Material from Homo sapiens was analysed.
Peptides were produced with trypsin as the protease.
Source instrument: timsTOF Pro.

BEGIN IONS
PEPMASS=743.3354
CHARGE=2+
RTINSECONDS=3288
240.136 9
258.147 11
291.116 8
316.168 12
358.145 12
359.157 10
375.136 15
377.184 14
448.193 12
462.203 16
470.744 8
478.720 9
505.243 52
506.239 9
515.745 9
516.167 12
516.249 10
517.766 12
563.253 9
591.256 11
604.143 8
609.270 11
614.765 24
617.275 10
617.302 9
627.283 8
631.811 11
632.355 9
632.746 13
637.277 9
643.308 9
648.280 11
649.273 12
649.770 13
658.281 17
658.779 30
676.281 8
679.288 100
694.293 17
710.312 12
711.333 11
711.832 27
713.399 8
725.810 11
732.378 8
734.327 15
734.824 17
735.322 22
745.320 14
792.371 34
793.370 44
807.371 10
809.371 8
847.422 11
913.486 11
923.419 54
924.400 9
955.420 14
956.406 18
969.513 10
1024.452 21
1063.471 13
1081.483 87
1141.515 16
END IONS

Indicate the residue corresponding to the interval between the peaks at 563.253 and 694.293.
Gap: 131.040 | Match: methionine (M) | Residue mass: 131.040

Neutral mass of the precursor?
Neutral mass = 2 × (m/z − 1.00728) = 1484.656 Da.

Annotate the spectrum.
[(505.24, "y(4)"), (679.29, "y(5) +C[Propionamide]"), (792.37, "y(6) +I"), (923.42, "y(7) +M"), (1024.45, "y(8) +T"), (1081.48, "y(9) +G"), (614.77, "y(10)^2 +M[Oxidation]"), (658.28, "y(11)^2 +S"), (258.15, "b(3) +GLS"), (462.20, "b(5) +M[Oxidation]G"), (563.25, "b(6) +T"), (694.29, "b(7) +M"), (807.37, "b(8) +I"), (1063.47, "y(9)-H2O"), (649.27, "y(11)-H2O^2"), (649.77, "y(11)-NH3^2"), (240.14, "b(3)-H2O"), (676.28, "b(7)-H2O"), (711.33, "prec-CH4SO^2"), (734.33, "prec-H2O^2"), (734.82, "prec-NH3^2"), (735.32, "prec-NH3^2 M+1")]

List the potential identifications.
GLSM[Oxidation]GTMIC[Propionamide]GWDK [very high, 99%]

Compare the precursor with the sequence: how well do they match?
The calculated m/z is 743.3304, so the error is +6.8 ppm.

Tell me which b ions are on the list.
b3, b5, b6, b7 and b8.